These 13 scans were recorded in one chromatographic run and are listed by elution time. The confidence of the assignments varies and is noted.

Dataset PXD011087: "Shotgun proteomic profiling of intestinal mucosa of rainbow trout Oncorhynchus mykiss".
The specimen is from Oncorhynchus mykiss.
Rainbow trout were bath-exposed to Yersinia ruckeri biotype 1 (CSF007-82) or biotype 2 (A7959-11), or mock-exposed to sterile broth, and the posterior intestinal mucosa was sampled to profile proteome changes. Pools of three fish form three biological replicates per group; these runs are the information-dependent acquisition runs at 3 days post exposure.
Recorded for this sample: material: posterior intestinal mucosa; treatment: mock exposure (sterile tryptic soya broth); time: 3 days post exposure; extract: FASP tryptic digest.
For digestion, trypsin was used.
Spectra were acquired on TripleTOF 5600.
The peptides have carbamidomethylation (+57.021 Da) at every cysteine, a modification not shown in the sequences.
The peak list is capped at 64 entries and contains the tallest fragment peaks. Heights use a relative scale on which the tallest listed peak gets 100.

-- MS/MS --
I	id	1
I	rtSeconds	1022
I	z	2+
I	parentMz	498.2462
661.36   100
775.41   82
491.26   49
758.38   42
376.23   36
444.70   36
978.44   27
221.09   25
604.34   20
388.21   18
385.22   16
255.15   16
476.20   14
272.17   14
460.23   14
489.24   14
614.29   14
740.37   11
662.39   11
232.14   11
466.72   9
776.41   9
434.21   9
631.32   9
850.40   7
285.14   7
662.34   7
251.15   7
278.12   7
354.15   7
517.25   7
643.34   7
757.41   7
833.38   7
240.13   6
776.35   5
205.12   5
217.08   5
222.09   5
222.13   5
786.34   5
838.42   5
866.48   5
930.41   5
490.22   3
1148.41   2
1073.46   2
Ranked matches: unidentified

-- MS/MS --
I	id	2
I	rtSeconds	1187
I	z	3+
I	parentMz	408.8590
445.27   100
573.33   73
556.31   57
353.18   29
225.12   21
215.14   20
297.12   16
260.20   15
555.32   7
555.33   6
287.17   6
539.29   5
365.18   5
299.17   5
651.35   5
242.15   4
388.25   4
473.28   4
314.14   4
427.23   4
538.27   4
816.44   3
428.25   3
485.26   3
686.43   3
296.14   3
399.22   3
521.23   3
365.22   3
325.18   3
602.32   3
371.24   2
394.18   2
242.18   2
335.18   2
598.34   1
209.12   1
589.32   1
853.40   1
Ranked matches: no peptide assigned

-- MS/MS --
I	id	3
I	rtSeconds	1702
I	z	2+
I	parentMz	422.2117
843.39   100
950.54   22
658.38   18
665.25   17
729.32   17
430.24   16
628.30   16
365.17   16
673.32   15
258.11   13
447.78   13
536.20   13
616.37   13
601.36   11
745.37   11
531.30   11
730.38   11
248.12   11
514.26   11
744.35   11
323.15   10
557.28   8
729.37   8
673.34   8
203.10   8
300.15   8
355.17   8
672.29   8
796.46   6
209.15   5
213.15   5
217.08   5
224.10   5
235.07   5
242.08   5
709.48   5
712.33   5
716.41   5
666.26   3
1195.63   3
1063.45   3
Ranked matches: no reliable match

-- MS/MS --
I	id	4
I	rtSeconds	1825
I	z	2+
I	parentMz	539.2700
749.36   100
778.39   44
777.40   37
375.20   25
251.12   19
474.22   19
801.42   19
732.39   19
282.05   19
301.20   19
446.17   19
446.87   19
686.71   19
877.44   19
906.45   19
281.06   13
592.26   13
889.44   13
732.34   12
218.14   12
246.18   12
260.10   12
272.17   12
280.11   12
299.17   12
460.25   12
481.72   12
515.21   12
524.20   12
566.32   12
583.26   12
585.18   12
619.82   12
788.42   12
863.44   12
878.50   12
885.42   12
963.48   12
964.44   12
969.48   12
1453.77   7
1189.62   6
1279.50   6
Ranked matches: not identified

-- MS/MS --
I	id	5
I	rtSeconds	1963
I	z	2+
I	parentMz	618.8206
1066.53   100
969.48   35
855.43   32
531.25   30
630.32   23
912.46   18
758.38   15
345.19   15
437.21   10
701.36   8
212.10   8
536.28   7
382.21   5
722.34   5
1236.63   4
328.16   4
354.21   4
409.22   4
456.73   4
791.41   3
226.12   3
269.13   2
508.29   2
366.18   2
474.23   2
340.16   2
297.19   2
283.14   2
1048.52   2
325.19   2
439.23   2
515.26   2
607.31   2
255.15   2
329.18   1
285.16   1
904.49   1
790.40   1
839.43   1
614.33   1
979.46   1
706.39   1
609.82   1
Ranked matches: no reliable match

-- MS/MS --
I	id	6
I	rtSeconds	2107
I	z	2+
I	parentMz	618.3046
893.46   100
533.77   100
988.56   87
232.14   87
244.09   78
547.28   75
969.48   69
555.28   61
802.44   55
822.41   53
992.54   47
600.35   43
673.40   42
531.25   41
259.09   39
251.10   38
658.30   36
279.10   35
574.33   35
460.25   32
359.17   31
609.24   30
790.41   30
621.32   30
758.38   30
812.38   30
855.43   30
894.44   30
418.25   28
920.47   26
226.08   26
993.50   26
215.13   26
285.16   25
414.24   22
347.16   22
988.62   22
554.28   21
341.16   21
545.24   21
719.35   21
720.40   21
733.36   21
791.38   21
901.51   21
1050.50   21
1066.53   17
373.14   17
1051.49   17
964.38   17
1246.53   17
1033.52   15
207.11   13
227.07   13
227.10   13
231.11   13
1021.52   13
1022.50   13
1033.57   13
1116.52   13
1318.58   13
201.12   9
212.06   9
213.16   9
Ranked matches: none found

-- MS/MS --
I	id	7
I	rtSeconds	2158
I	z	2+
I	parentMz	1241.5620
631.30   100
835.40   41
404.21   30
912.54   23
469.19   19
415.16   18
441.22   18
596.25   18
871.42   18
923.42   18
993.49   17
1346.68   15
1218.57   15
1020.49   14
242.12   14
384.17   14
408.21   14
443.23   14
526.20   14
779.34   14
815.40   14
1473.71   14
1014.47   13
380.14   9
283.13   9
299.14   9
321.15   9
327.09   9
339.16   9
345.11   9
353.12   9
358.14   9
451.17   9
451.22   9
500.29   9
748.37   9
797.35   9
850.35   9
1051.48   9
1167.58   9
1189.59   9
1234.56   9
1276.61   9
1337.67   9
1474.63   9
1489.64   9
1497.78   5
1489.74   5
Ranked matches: none found

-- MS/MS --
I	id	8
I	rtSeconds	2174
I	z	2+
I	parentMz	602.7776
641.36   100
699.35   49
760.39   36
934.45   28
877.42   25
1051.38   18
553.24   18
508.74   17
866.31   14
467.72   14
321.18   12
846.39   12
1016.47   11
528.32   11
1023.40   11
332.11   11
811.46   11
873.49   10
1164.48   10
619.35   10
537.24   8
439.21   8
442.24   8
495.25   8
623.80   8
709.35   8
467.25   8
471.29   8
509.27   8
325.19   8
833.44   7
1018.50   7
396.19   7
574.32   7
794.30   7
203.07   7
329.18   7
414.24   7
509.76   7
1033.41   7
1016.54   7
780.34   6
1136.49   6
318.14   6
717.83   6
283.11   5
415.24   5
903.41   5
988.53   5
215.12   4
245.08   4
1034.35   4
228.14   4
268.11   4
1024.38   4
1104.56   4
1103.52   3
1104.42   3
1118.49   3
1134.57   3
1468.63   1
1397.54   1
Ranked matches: unknown

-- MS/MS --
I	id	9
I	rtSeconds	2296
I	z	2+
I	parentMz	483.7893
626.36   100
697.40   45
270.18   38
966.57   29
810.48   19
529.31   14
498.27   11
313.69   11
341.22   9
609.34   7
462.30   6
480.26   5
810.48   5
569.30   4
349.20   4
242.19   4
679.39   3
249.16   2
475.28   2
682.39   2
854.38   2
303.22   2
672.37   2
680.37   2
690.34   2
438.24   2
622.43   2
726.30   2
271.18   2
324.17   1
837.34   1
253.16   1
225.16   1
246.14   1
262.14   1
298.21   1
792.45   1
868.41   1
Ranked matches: no confident match

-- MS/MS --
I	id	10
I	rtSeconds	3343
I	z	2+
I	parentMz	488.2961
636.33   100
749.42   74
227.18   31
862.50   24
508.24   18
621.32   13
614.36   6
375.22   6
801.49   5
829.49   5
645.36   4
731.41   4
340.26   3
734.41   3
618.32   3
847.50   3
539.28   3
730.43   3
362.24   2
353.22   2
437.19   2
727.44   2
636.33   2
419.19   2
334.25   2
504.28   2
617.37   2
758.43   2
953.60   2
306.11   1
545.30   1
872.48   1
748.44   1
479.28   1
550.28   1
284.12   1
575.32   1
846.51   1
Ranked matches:
1. ILLAASM(+15.99)LK (low, 55%)
2. something else (low, 45%)
Peaks accounted for: 227.18 = b2 | 306.11 = internal-ASM(+15.99) | 340.26 = b3 | 375.22 = y7^2 | 636.33 = y6 | 731.41 = y7-H2O | 749.42 = y7 | 801.49 = a8 | 829.49 = b8 | 862.50 = y8

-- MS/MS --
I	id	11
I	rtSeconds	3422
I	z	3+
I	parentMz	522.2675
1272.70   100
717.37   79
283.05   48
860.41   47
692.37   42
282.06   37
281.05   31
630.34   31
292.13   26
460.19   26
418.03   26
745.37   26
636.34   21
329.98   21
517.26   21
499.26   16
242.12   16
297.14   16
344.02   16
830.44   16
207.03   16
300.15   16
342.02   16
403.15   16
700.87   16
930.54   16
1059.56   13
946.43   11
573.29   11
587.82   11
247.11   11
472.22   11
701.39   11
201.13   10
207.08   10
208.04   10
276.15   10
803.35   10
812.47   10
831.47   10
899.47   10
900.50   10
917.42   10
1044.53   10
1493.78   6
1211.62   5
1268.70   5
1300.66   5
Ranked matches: unassigned

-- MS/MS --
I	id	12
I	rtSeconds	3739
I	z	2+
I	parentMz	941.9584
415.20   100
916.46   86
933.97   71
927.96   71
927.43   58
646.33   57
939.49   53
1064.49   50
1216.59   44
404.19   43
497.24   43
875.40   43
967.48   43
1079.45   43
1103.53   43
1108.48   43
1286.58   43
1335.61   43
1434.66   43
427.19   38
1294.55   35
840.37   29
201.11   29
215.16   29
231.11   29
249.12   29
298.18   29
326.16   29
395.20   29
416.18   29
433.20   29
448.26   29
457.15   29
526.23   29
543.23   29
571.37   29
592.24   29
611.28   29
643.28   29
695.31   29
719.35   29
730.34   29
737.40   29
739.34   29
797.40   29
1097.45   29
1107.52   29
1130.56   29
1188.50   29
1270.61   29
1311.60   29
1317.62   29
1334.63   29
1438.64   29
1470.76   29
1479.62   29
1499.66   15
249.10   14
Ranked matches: unknown

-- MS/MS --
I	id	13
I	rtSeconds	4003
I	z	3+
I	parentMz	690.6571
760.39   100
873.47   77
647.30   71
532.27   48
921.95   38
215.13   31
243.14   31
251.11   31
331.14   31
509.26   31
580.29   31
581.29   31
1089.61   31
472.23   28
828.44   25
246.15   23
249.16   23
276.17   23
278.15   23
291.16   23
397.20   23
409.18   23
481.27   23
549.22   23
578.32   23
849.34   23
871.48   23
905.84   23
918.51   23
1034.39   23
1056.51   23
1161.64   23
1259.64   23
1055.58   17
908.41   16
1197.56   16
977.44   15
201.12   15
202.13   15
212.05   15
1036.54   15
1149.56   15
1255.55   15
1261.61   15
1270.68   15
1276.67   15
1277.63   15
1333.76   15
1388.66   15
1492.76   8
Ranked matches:
1. QAMLTAEECYILDNGVDK (high, 90%)
Peaks accounted for: 331.14 = b3 | 532.27 = y5 | 647.30 = y6 | 760.39 = y7 | 873.47 = y8 | 1036.54 = y9